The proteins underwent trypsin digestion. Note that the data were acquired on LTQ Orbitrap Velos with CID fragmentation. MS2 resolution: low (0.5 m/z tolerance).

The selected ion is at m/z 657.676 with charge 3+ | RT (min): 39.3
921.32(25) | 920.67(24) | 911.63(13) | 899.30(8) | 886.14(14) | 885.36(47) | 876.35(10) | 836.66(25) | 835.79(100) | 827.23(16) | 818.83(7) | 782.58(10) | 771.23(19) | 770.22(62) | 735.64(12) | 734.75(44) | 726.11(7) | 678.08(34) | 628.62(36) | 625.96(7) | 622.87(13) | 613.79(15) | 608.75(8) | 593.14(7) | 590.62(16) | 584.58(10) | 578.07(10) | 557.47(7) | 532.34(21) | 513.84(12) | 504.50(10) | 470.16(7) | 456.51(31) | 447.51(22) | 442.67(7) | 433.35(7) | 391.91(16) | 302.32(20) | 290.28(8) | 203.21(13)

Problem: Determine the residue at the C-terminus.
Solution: Arginine (R)

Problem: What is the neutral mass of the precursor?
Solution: 1970.006 Da, found by subtracting 1.00728 from the m/z and multiplying the difference by 3.

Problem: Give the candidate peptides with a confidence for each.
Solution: MAVMALVTKDEHLNKDR
Assignment confidence: secure, 99%

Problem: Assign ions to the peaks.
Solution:
* 290.28 = y2
* 532.34 = y4
* 782.58 = y6
* 391.91 = y6++
* 911.63 = y7
* 456.51 = y7++
* 578.07 = y9++
* 628.62 = y10++
* 678.08 = y11++
* 734.75 = y12++
* 770.22 = y13++
* 835.79 = y14++
* 557.47 = y14+++
* 885.36 = y15++
* 590.62 = y15+++
* 920.67 = y16++
* 203.21 = b2
* 302.32 = b3
* 433.35 = b4
* 504.50 = b5
* 899.30 = b16++
* 513.84 = y8++ or y13+++

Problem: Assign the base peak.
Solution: Ion: y14++. m/z: 835.79. Corresponds to the last 14 residues (MALVTKDEHLNKDR), charge 2+.

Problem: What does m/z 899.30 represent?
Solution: The peak at m/z 899.30 is b16++: the first 16 residues (MAVMALVTKDEHLNKD), charge 2+.

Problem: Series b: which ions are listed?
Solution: b2, b3, b4, b5 and b16.

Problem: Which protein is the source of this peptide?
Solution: 5'-deoxynucleotidase HDDC2 (A0A4X1TR79), residues 54 to 70 (other genes whose proteins hold it: 5).